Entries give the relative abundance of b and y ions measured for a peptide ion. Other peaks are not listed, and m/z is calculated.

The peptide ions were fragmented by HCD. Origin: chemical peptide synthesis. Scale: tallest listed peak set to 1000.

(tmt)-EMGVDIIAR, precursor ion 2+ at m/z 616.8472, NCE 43
{175.1190, 540} = y1+
{246.1561, 80} = y2+
{359.2128, 250} = b1+
{472.3242, 540} = y4+
{490.2533, 80} = b2+
{547.2748, 210} = b3+
{587.3511, 30} = y5+
{646.3431, 100} = b4+
{686.4196, 10} = y6+
{761.3701, 1000} = b5+
{874.4542, 310} = b6+
{987.5382, 40} = b7+

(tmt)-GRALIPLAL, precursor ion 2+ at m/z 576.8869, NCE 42
{132.1019, 170} = y1+
{203.1390, 160} = y2+
{314.2106, 310} = b4++
{316.2231, 20} = y3+
{370.7527, 340} = b5++
{413.2758, 80} = y4+
{419.2790, 1000} = b6++
{443.2928, 50} = b2+
{475.8211, 400} = b7++
{511.3396, 90} = b8++
{514.3299, 50} = b3+
{627.4139, 140} = b4+
{740.4980, 150} = b5+
{837.5508, 20} = b6+
{950.6348, 40} = b7+

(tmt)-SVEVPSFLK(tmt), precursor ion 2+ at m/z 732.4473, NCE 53
{317.2022, 1000} = b1+
{376.2757, 200} = y1+
{416.2707, 430} = b2+
{489.3598, 60} = y2+
{545.3132, 540} = b3+
{636.4282, 20} = y3+
{644.3817, 50} = b4+
{723.4603, 10} = y4+
{820.5130, 20} = y5+

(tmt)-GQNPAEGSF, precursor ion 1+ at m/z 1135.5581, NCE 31
{253.1183, 10} = y2+
{287.1917, 90} = b1+
{415.2502, 300} = b2+
{439.1823, 20} = y4+
{529.2932, 1000} = b3+
{607.2722, 180} = y6+
{626.3459, 160} = b4+
{697.3831, 340} = b5+
{721.3151, 20} = y7+
{826.4257, 610} = b6+
{883.4471, 230} = b7+
{970.4791, 190} = b8+

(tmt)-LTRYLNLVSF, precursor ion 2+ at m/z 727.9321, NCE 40
{166.0863, 260} = y1+
{253.1183, 260} = y2+
{343.2543, 100} = b1+
{438.7789, 50} = b5++
{444.3019, 40} = b2+
{495.8003, 1000} = b6++
{552.3423, 470} = b7++
{600.4031, 40} = b3+
{601.8766, 160} = b8++
{645.3926, 60} = b9++
{763.4664, 10} = b4+
{876.5505, 30} = b5+
{990.5934, 240} = b6+
{1103.6775, 100} = b7+
{1112.6099, 30} = y9+
{1202.7458, 20} = b8+

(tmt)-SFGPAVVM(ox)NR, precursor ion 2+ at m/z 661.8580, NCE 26
{175.1190, 490} = y1+
{289.1619, 180} = y2+
{317.2022, 760} = b1+
{436.1973, 80} = y3+
{464.2707, 600} = b2+
{521.2921, 620} = b3+
{535.2657, 120} = y4+
{634.3341, 40} = y5+
{689.3820, 410} = b5+
{788.4504, 1000} = b6+
{802.4240, 340} = y7+
{887.5188, 740} = b7+
{1006.5139, 430} = y9+
{1148.5972, 190} = b9+

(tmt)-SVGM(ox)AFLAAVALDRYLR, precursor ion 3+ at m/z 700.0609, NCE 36
{175.1190, 500} = y1+
{304.1874, 1000} = y4++
{317.2022, 143} = b1+
{416.2707, 71} = b2+
{451.2664, 71} = y3+
{453.7614, 36} = y7++
{473.2921, 71} = b3+
{503.2956, 36} = y8++
{538.8142, 36} = y9++
{574.3328, 71} = y10++
{607.3674, 143} = y4+
{620.3275, 71} = b4+
{630.8748, 36} = y11++
{691.3646, 286} = b5+
{704.4090, 71} = y12++
{739.9276, 214} = y13++
{838.4330, 214} = b6+
{891.4902, 36} = y16++
{906.5156, 71} = y7+
{951.5171, 36} = b7+
{962.5318, 71} = b16++
{1005.5840, 36} = y8+
{1076.6211, 36} = y9+
{1093.5913, 36} = b9+
{1147.6582, 71} = y10+
{1491.8079, 36} = b13+

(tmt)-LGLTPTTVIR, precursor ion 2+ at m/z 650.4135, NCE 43
{175.1190, 930} = y1+
{288.2030, 130} = y2+
{343.2543, 370} = b1+
{387.2714, 90} = y3+
{400.2757, 440} = b2+
{488.3191, 70} = y4+
{513.3598, 540} = b3+
{614.4075, 1000} = b4+
{686.4196, 310} = y6+
{787.4672, 110} = y7+
{812.5079, 150} = b6+
{900.5513, 50} = y8+
{913.5556, 310} = b7+
{957.5728, 390} = y9+
{1012.6240, 80} = b8+

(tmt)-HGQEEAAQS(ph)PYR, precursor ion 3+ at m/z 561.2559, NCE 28
{175.1190, 100} = y1+
{184.1182, 20} = b1++
{276.6582, 360} = b3++
{338.1823, 20} = y2+
{341.1795, 580} = b4++
{365.6496, 50} = y5++
{367.2291, 120} = b1+
{401.1682, 50} = y6++
{405.7008, 1000} = b5++
{424.2506, 100} = b2+
{435.2350, 320} = y3+
{441.2194, 690} = b6++
{476.7379, 130} = b7++
{540.7672, 30} = b8++
{552.3091, 230} = b3+
{602.2334, 90} = y4+
{681.3517, 110} = b4+
{730.2920, 40} = y5+
{801.3291, 220} = y6+
{810.3943, 130} = b5+
{872.3662, 170} = y7+
{881.4315, 110} = b6+
{952.4686, 80} = b7+
{1001.4088, 30} = y8+

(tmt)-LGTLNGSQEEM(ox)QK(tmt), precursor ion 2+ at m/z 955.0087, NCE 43
{343.2543, 780} = b1+
{376.2757, 740} = y1+
{400.2757, 700} = b2+
{501.3234, 1000} = b3+
{504.3343, 380} = y2+
{614.4075, 370} = b4+
{728.4504, 430} = b5+
{785.4719, 210} = b6+
{872.5039, 200} = b7+
{1000.5625, 160} = b8+
{1129.6051, 170} = b9+
{1258.6477, 110} = b10+

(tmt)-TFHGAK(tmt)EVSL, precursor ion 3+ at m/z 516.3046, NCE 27
{110.0706, 294} = Imm-H
{132.1019, 118} = y1+
{219.1339, 529} = y2+
{308.1762, 765} = b3++
{318.2024, 59} = y3+
{336.6870, 647} = b4++
{372.2055, 471} = b5++
{466.7843, 176} = y7++
{478.2863, 471} = b2+
{535.3138, 59} = y8++
{550.8345, 412} = b6++
{615.3452, 1000} = b3+
{664.8900, 412} = b8++
{708.4060, 176} = b9++
{804.5028, 235} = y5+
{875.5400, 235} = y6+
{932.5614, 294} = y7+

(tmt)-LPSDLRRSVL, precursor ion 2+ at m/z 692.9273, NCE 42
{132.1019, 20} = y1+
{231.1703, 130} = y2+
{315.7059, 30} = y5++
{343.2543, 1000} = b1+
{372.2480, 80} = y6++
{440.3070, 10} = b2+
{456.2792, 40} = b6++
{474.3035, 220} = y4+
{521.8038, 140} = y9++
{534.3298, 80} = b7++
{577.8458, 60} = b8++
{627.3800, 150} = b9++
{630.4045, 130} = y5+
{642.3660, 570} = b4+
{743.4886, 340} = y6+
{755.4501, 50} = b5+
{858.5156, 10} = y7+
{945.5476, 10} = y8+
{1042.6003, 130} = y9+